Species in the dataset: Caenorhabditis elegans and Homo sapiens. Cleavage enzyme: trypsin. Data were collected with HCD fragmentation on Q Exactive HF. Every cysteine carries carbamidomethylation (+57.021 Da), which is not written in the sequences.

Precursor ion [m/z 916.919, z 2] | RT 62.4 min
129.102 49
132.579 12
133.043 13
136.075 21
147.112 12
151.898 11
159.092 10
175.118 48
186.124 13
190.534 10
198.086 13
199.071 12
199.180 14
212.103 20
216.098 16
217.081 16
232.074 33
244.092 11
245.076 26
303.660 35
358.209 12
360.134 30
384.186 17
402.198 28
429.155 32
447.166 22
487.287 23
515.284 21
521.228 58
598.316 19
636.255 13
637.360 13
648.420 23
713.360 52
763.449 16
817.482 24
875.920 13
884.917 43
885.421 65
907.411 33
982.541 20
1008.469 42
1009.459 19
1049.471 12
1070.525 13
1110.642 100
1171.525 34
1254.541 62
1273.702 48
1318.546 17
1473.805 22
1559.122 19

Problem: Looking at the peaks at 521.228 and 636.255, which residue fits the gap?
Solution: The gap is 115.027, which matches aspartate (D), residue mass 115.027.

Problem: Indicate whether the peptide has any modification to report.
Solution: Yes, the peptide has oxidation on M6.

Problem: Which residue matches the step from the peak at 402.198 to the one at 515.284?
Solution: Spacing 113.086 -> leucine or isoleucine (L/I), residue mass 113.084.

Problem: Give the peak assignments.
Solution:
ion	m/z
imm C(cam)	133.043
imm Y	136.075
imm W	159.092
y1	175.118
b2	186.124
b4-H2O	384.186
b4	402.198
a5	487.287
b5	515.284
y3	521.228
b6-CH4SO	598.316
y4	636.255
parent-CH4SO 2+	884.917
parent-CH4SO 2+ iso1	885.421
y7	907.411
y8	1008.469
y9	1171.525
y10	1318.546

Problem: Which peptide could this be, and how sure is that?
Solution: KGTDIM[Oxidation]YTGTLDCWR
Match confidence: 99%

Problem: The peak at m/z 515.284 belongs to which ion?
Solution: That's b5 at m/z 515.284, in other words the first 5 residues (KGTDI), charge 1+.